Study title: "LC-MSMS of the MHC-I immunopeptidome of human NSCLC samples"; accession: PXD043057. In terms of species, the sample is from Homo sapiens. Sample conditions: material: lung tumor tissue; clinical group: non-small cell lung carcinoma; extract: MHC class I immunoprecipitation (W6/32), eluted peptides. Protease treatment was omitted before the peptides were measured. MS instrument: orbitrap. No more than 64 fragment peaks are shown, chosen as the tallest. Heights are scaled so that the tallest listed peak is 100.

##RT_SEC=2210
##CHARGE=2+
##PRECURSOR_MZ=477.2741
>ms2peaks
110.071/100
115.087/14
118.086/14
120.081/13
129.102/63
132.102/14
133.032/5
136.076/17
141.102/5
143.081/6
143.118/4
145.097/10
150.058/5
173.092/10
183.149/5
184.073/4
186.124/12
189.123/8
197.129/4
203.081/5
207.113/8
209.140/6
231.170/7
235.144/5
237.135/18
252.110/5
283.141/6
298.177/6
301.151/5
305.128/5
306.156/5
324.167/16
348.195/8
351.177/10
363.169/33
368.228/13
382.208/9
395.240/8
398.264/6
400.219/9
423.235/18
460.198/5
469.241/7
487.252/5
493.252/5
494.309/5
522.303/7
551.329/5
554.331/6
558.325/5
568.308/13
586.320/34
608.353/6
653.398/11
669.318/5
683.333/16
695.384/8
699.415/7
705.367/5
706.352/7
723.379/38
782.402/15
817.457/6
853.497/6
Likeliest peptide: DGKVSVHVI, probability 99%
PTMs: none | Theoretical neutral mass: 952.5342 Da | Precursor mass error: -0.6 ppm | Bond coverage: 6 of 8 | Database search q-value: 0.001 | Species: Homo sapiens | Residues whose order the peaks leave open: D1-K3
Peaks accounted for: 110.071 is Imm-H, 132.102 is y1, 231.170 is y2, 283.141 is b3-18, 301.151 is b3, 306.156 is SVH-18 internal, 324.167 is SVH internal, 368.228 is y3, 382.208 is b4-18, 400.219 is b4, 423.235 is VSVH internal, 469.241 is b5-18, 487.252 is b5, 554.331 is y5, 558.325 is a6, 568.308 is b6-18, 586.320 is b6, 653.398 is y6, 695.384 is a7, 705.367 is b7-18, 706.352 is b7-17, 723.379 is b7